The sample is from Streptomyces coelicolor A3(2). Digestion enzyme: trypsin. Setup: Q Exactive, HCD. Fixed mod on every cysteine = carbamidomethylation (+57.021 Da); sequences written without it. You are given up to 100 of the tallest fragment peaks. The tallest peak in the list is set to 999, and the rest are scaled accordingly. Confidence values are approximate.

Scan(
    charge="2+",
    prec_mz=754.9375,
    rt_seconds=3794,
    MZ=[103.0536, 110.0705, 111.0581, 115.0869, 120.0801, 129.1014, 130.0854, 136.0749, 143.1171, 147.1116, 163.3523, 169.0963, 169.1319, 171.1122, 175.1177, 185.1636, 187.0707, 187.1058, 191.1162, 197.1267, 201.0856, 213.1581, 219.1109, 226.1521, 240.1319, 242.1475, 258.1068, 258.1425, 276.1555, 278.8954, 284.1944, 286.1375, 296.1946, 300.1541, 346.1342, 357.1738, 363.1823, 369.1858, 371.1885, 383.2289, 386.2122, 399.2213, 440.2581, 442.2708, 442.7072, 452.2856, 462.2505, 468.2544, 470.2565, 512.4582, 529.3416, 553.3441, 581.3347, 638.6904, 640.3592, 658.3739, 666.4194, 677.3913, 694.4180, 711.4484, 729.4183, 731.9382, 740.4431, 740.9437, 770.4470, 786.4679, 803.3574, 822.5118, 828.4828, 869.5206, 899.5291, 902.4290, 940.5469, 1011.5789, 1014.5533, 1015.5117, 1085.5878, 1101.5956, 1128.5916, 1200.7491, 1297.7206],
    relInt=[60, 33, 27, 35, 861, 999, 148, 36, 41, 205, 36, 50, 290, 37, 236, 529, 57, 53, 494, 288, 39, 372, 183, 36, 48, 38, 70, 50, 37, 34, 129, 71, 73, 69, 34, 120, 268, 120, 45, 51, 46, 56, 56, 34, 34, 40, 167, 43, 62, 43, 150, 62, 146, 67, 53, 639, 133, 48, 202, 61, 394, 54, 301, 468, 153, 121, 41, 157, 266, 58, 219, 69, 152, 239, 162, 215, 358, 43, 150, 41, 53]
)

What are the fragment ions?
y1: 175.1177
y6: 770.4470
y7: 869.5206
y8: 940.5469
y9: 1011.5789
b2: 213.1581
b3: 284.1944
b4: 399.2213
b7: 640.3592
a2: 185.1636

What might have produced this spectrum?
VLADVAAVLEQPKR, confident

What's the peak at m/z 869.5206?
m/z 869.5206 is y7: the last 7 residues (VLEQPKR), charge 1+.

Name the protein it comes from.
Dihydrolipoamide acetyltransferase component of pyruvate dehydrogenase complex (bkdC1, Q9XA62), residues 451 to 464.

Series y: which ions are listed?
y1, y6, y7, y8 and y9.

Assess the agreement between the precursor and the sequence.
Referenced to the computed m/z of 754.9434, the error is -7.8 ppm.